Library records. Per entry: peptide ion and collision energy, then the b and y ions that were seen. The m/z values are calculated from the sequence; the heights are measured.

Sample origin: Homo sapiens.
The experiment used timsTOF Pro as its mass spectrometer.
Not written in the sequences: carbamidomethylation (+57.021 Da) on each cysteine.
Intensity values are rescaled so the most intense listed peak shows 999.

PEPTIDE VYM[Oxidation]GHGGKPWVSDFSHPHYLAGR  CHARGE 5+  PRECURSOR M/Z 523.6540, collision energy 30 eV
416.26	843	y4
467.20	814	b4
472.23	503	b9^2
565.27	548	b10^2
579.32	999	y5
592.80	444	y10^2
658.32	333	b12^2
693.83	340	y12^2
716.38	215	y6
743.37	733	y13^2
813.44	533	y7
884.93	577	y15^2
943.45	466	b9
950.50	237	y8
977.49	955	y17^2
1006.00	437	y18^2
1037.53	570	y9

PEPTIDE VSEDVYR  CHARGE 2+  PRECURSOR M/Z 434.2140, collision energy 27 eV
338.18	460	y2
431.18	447	b4
437.25	287	y3
552.28	487	y4
681.32	539	y5
768.35	999	y6

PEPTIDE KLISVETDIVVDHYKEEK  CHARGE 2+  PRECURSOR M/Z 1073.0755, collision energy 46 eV
405.20	999	y3
533.29	428	y4
541.37	472	b5
696.36	256	y5
833.42	340	y6
886.49	148	b8
1047.51	399	y8
1098.64	290	b10
1146.58	231	y9
1259.66	305	y10
1604.78	330	y13

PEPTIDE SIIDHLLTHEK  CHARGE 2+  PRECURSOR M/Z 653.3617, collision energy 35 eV
413.21	628	y3
429.23	421	b4
566.29	390	b5
627.35	452	y5
679.38	735	b6
792.46	540	b7
877.49	597	y7
893.51	289	b8
992.52	999	y8
1030.57	565	b9
1105.60	157	y9

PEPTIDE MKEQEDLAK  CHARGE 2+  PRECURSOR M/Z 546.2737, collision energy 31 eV
446.26	389	y4
575.30	674	y5
646.29	999	b5
703.36	555	y6
761.31	420	b6
832.40	738	y7
874.40	626	b7
945.43	190	b8
960.50	761	y8

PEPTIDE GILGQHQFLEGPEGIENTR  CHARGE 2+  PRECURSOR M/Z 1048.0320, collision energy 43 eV
276.17	369	y2
606.34	999	b6
632.34	69	y5
689.36	784	y6
734.39	730	b7
881.46	446	b8
915.45	945	y8
972.47	77	y9
994.55	546	b9
1101.52	453	y10
1123.59	630	b10
1214.60	584	y11
1361.67	361	y12
1626.79	77	y14

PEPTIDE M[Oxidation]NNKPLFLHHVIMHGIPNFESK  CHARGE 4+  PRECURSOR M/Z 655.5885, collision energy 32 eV
376.13	547	b3
510.26	256	y4
601.28	432	b5
674.35	397	b11^2
714.36	492	b6
721.35	497	y6
730.90	502	b12^2
754.89	999	y13^2
834.44	231	y7
861.43	120	b7
891.46	306	y8
1111.57	50	b9
1159.56	166	y10

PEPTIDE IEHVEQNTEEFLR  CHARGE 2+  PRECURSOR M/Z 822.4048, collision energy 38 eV
288.20	743	y2
380.19	714	b3
435.27	736	y3
479.26	601	b4
736.36	623	b6
794.40	999	y6
850.41	676	b7
908.45	406	y7
1036.51	503	y8
1165.55	623	y9
1264.62	398	y10
1401.68	488	y11